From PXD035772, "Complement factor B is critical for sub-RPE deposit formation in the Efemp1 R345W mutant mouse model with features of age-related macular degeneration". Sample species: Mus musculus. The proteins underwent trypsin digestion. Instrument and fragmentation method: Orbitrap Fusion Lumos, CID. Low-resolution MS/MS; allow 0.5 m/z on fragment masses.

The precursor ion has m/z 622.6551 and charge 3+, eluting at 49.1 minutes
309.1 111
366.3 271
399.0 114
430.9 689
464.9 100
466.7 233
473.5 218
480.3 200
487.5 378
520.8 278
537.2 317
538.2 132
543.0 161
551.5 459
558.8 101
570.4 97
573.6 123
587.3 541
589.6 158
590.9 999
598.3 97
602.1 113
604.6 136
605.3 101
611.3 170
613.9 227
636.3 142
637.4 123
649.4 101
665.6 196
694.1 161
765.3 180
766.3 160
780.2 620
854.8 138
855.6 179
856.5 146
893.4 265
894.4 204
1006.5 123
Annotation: 537.2 y5 | 636.3 y6 +V | 765.3 y7 +E | 893.4 y8 +Q | 1006.5 y9 +I | 309.1 b3++ +(tmt)-LHH | 366.3 b4++ +N | 430.9 b5++ +E | 487.5 b6++ +I | 551.5 b7++ +Q | 665.6 b9++ +EV | 480.3 y4 or b2 | 694.1 b10++ or y12++ | 538.2 y5 13C
Peptide: (tmt)-LHHNEIQEVGSSMR
ID confidence: 0.99
Next best: nothing close
Mods: a TMT 6/10/11-plex tag on the N-terminus; Chemical formula: C75[13C]4H129N24[15N]O25S; Precursor error: +1.0 ppm; Share of listed intensity explained: 39%; Bond coverage: 7 of 13; Source protein: Fibromodulin (Fmod, P50608); Residues: 207-220; Organism: Mus musculus; Precursor neutral mass: 1864.943 Da; Termini: one end was not made by the enzyme; Order taken from the database: L1-H3, G10-R14